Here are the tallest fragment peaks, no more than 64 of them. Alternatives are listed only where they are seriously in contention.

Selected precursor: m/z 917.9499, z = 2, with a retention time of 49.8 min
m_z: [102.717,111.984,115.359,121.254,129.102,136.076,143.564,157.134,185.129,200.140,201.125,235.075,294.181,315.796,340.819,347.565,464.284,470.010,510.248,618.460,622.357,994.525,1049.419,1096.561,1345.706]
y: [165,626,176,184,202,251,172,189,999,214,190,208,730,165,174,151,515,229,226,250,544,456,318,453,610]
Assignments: 294.181 -> y2 +FK, 464.284 -> y4 +GI, 622.357 -> y6 +SA, 994.525 -> y10, 185.129 -> b2 +LA, 129.102 -> y1-H2O, 157.134 -> a2, 201.125 -> int IS, 235.075 -> int SM[Oxidation], 136.076 -> Imm-Y
Top hit: LAASM[Oxidation]SYTSDGISAGIFK
Confidence in the match: probable, 90%
PTMs: oxidation on M5; Explained intensity: 51%; Bond coverage: 5 of 17; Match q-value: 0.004; Protein: M18 family aminopeptidase (TPE_0818, S6A870); Location: 344-361; Order not fixed by the main ion series: L1-A2, A3-T8, S9-I12, S13-A14, G15-I16, F17-K18

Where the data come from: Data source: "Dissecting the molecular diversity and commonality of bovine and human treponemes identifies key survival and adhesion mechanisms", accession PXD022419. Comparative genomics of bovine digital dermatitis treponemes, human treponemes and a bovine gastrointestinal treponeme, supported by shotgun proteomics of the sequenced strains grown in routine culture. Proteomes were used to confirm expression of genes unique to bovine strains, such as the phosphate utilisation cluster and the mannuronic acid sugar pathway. Conditions of this sample: organism: Treponema pedis; material: cell pellet. Protease for the digest: trypsin. The experiment used Q Exactive as its mass spectrometer.